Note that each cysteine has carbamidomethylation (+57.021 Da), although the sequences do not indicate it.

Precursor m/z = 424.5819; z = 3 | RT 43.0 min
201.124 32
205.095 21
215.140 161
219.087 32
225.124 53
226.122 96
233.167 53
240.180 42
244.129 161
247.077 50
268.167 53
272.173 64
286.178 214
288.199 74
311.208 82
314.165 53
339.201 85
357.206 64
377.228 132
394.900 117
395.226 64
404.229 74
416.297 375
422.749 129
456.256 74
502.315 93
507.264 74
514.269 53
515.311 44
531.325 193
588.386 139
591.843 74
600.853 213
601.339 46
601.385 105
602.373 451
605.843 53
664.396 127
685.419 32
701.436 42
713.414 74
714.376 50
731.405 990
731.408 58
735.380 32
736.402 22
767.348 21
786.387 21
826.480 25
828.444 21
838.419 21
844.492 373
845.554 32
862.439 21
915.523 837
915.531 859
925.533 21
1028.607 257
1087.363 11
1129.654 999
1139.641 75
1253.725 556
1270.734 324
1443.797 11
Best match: AATIAIEADKLR
Posterior probability: 99%
PTMs: none; Formula: C55H98N16O18; Calculated mass: 1270.7245 Da; Error: -0.5 ppm; Backbone bonds with an ion: 10 of 11; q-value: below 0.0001; Neutral mass: 1270.724 Da; Residues the ladder does not order: L11-R12
Matched peaks: 288.199 [y2 +LR] | 416.297 [y3 +K] | 531.325 [y4 +D] | 602.373 [y5 +A] | 731.405 [y6 +E] | 844.492 [y7 +I] | 422.749 [y7 2+] | 915.523 [y8 +A] | 1028.607 [y9 +I] | 1129.654 [y10 +T] | 600.853 [y11 2+ +A] | 244.129 [b3 +AAT] | 714.376 [y6-NH3] | 357.206 [y6-H2O 2+] | 826.480 [y7-H2O] | 591.843 [y11-H2O 2+] | 226.122 [b3-H2O] | 339.201 [b4-H2O] | 838.419 [b9-H2O] | 215.140 [internal TI] | 268.167 [internal ATI-H2O] | 286.178 [internal ATI]

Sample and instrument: The sample analysed here came from Oncorhynchus mykiss. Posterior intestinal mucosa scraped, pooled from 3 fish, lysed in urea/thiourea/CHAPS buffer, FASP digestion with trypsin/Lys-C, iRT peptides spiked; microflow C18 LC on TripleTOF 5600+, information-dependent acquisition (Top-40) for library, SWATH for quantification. Conditions of this sample: material: posterior intestinal mucosa; treatment: Yersinia ruckeri biotype 2 (A7959-11) bath exposure; time: 3 days post exposure; extract: FASP tryptic digest. Enzyme used for proteolysis: trypsin. MS/MS acquired on TripleTOF 5600.